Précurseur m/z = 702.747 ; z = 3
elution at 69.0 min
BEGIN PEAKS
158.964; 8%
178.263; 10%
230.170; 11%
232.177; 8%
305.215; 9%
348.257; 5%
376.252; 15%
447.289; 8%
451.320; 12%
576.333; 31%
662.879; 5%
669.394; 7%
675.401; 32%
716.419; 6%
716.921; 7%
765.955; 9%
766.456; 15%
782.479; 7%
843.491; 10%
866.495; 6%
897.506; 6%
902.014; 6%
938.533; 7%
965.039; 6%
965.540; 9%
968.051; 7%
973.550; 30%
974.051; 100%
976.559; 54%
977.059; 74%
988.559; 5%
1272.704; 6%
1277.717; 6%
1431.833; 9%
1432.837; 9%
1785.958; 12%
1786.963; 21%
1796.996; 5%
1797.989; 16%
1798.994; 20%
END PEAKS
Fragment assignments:
451.320: y1
669.394: y3
782.479: y4
897.506: y5
1431.833: y10
716.419: y10++
765.955: y11++
376.252: b1
447.289: b2
576.333: b3
675.401: b4
843.491: b6
662.879: b10++
348.257: a1
305.215: cleaved tag
716.921: y10++ isotope
766.456: y11++ isotope
1432.837: y10 isotope
Candidate peptides:
- (+304.21)-AAEVPAPIRDLSMK(+304.21) (confidence 99%)
Modified residues: a TMTpro tag on the N-terminus and a TMTpro tag on K14 | Molecular formula: C81[13C]14H162N20[15N]4O26S | Calculated monoisotopic mass: 2105.2164 Da | Species: Mus musculus | Residues the ladder does not order: P5-A6, P7-R9, S12-M13

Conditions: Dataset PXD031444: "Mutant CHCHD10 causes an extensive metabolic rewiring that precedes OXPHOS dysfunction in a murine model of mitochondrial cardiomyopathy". Organism: Mus musculus. Sample details: material: heart. The protease here was trypsin. Peptides were fragmented with HCD and the spectra were recorded on Orbitrap Fusion Lumos.